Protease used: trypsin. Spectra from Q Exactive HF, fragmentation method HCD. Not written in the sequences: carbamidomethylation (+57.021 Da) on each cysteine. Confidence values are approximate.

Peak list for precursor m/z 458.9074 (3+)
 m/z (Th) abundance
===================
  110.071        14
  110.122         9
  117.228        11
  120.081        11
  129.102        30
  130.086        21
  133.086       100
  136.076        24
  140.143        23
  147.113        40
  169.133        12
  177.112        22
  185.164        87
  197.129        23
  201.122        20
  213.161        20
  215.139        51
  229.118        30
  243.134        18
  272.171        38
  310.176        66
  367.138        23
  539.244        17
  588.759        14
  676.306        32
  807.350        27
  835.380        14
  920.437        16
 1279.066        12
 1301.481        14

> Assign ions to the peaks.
{"H immonium": 110.07, "y(1)-H2O": 129.10, "y(1)-NH3": 130.09, "Y immonium": 136.08, "y(1)": 147.11, "a(2)": 185.16, "internal VE-CO": 201.12, "b(2)": 213.16, "internal EL-CO": 215.14, "internal VE": 229.12, "internal EL": 243.13, "y(2)": 310.18, "internal HND": 367.14, "y(4)": 539.24, "y(5)": 676.31, "y(6)": 807.35, "y(7)": 920.44}

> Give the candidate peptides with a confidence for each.
LVELLMHNDYK 99%

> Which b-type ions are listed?
b2.

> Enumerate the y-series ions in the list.
y1, y2, y4, y5, y6 and y7.

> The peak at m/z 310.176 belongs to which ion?
Assignment for m/z 310.176: y(2), i.e. the last 2 residues (YK), charge 1+.